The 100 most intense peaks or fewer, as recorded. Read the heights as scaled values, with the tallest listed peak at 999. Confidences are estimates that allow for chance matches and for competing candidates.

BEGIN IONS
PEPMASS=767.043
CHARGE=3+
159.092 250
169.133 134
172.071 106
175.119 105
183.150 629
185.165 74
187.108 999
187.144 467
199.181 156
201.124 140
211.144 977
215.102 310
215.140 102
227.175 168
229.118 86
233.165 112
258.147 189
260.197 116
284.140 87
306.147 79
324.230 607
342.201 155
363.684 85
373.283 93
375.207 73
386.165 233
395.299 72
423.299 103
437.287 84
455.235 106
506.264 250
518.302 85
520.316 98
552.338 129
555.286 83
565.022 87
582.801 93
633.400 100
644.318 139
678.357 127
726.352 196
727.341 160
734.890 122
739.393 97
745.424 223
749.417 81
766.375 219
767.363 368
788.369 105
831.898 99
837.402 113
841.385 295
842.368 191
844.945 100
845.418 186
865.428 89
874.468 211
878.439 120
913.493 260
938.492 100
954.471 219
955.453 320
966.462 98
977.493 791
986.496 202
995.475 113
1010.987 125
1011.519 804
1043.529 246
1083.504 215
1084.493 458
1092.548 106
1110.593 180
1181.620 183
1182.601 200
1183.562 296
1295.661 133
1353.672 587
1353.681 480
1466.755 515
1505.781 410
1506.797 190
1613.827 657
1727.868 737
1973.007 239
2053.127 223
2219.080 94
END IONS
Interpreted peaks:
175.119	y1 +R
518.302	y4 +ELT
745.424	y6 +NL
874.468	y7 +E
1011.519	y8 +H
506.264	y8^2
1110.593	y9 +V
1181.620	y10 +A
1353.672	y12 +GD
1466.755	y13 +L
1613.827	y14 +F
1727.868	y15 +N
1092.548	y19^2
215.102	b2 +DV
386.165	b4 +NG
582.801	y10-NH3^2
187.108	a2
159.092	imm W
Top candidate: DVNGWNFLGDAVHENLELTR
Assignment confidence: 0.99
Modifications: none
Chemical formula: C101H151N29O33
Calculated monoisotopic mass: 2298.1029 Da
Matched intensity: 32%
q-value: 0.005
Protein: Subtilase family protein (SAMN05444388_101751, A0A1M5H8U8)
Protein positions: 128-147
Precursor neutral mass: 2298.107 Da
Cleavage: one end was not made by the enzyme
Order not fixed by the main ion series: N3-G4, G9-D10, N15-L16, E17-T19

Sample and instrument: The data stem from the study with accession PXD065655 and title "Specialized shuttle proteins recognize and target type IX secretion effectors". Origin (species): Flavobacterium johnsoniae. Conditions of this sample: strain: CJ1827 (streptomycin-resistant derivative of ATCC 17061); material: cell lysate; medium: Casitone Yeast Extract (CYE); extract: anti-GFP co-immunoprecipitation after DSSO cross-linking. Protease for the digest: trypsin. What were the spectra measured on? Q Exactive Plus. Fragment peaks have been charge-reduced to 1+ wherever their charge could be determined.